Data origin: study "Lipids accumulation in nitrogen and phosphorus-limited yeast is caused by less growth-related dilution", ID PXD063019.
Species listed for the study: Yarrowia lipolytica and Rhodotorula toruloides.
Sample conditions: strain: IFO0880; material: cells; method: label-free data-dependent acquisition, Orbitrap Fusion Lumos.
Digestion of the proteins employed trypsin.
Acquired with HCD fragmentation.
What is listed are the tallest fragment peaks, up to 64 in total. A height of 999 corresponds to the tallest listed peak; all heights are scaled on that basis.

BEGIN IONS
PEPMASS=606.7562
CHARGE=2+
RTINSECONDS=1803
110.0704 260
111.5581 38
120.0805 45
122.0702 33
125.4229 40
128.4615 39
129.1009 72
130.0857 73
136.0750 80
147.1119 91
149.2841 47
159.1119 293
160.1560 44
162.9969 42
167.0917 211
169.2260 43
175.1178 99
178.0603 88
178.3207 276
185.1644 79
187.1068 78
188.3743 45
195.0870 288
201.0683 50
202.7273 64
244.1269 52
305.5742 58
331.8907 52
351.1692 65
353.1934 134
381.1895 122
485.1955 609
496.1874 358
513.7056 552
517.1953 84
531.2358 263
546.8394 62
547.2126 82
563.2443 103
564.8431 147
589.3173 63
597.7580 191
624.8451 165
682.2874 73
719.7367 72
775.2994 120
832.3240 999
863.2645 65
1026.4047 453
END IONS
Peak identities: y1 = 175.12, y3 = 531.24, y5 = 775.30, y6 = 832.32, y7++ = 485.20, y8 = 1026.40, y8++ = 513.71, y9++ = 563.24, b2 = 187.11, b3 = 244.13, b4 = 381.19, b7 = 682.29, a2 = 159.11, a4 = 353.19, precursor-H2O++ = 597.76, int. GH-CO = 167.09, int. GH = 195.09, imm(H) = 110.07
Best hit: SVGHGEDQC(+125.05)R
P(correct): 99%
Modifications: N-ethylmaleimide on C9
Calculated mass: 1211.4989 Da
Share of listed intensity explained: 66%
Cleavages seen: 7 of 9
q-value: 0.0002
Measured neutral mass: 1211.498 Da